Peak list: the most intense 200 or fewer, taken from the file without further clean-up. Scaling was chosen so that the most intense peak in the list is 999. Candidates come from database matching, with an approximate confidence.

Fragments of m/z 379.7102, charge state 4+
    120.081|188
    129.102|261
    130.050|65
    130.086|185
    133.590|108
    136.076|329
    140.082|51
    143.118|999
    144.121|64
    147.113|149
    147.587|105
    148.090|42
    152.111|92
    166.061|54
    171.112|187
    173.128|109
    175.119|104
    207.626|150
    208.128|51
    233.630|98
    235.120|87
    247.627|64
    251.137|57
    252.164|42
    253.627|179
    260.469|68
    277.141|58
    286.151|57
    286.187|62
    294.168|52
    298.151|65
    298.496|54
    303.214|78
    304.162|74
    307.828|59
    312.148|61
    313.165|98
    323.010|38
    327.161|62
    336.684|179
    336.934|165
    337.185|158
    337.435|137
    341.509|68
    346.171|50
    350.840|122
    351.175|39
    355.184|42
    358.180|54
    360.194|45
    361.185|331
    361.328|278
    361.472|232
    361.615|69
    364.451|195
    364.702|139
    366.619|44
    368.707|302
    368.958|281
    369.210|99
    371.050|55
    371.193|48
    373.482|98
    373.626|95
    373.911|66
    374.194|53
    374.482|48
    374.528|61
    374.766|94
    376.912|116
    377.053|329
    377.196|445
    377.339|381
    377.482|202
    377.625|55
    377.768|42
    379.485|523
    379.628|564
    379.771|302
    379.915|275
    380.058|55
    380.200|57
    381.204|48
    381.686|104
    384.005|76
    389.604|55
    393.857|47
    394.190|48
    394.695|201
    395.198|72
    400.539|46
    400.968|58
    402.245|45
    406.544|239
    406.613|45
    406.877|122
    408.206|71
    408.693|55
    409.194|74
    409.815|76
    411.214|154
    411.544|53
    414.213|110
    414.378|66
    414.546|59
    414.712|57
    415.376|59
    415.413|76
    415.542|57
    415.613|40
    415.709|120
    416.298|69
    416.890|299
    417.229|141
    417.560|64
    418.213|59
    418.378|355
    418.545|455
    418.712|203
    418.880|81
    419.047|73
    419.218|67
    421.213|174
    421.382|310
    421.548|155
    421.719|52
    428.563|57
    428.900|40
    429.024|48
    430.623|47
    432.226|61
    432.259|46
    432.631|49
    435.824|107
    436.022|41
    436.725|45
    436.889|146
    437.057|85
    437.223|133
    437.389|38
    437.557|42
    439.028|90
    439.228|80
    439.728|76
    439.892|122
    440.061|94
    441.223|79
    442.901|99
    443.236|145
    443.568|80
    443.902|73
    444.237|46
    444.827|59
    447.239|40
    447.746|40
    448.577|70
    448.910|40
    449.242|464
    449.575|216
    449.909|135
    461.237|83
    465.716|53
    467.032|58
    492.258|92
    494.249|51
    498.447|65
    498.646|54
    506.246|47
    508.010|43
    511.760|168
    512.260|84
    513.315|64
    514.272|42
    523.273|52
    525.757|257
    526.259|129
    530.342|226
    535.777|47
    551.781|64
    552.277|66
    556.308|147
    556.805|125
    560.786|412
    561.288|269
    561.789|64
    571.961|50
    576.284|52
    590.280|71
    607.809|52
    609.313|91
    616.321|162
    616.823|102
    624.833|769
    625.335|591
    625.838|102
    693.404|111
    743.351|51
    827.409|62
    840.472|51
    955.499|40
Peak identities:
m/z 147.113: y1
m/z 303.214: y2
m/z 152.111: y2(2+)
m/z 416.298: y3
m/z 530.342: y4
m/z 693.404: y5
m/z 840.472: y6
m/z 955.499: y7
m/z 556.308: y8(2+)
m/z 624.833: y9(2+)
m/z 416.890: y9(3+)
m/z 449.242: y10(3+)
m/z 337.185: y10(4+)
m/z 171.112: b2
m/z 129.102: y1-H2O
m/z 130.086: y1-NH3
m/z 286.187: y2-NH3
m/z 513.315: y4-NH3
m/z 616.321: y9-NH3(2+)
m/z 143.118: a2
m/z 409.194: int HRD
m/z 506.246: int PHRD
m/z 120.081: immonium F
m/z 136.076: immonium Y
m/z 144.121: a2 isotope
m/z 337.435: y10(4+) isotope
m/z 417.229: y9(3+) isotope
m/z 417.560: y9(3+) 2nd isotope
m/z 449.575: y10(3+) isotope
m/z 449.909: y10(3+) 2nd isotope
m/z 556.805: y8(2+) isotope
m/z 616.823: y9-NH3(2+) isotope
m/z 625.335: y9(2+) isotope
m/z 625.838: y9(2+) 2nd isotope
What it could be:
1. AVPHRDFYNIRK (99%)
Modifications: none | Elemental formula: C69H106N22O17 | Error: +0.7 ppm | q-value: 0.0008 | Observed mass: 1514.812 Da | Stretches of unproven order: A1-V2

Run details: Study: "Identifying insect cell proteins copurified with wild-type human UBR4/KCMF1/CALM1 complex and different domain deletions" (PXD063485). The sample under study is from Trichoplusia ni. Conditions of this sample: strain: High Five cells; material: purified recombinant human UBR4/KCMF1/CALM1 complex with copurified insect proteins; extract: HisTrap affinity and size-exclusion purification. Proteolysis was carried out with trypsin. Recorded with HCD fragmentation (instrument: Orbitrap Exploris 480).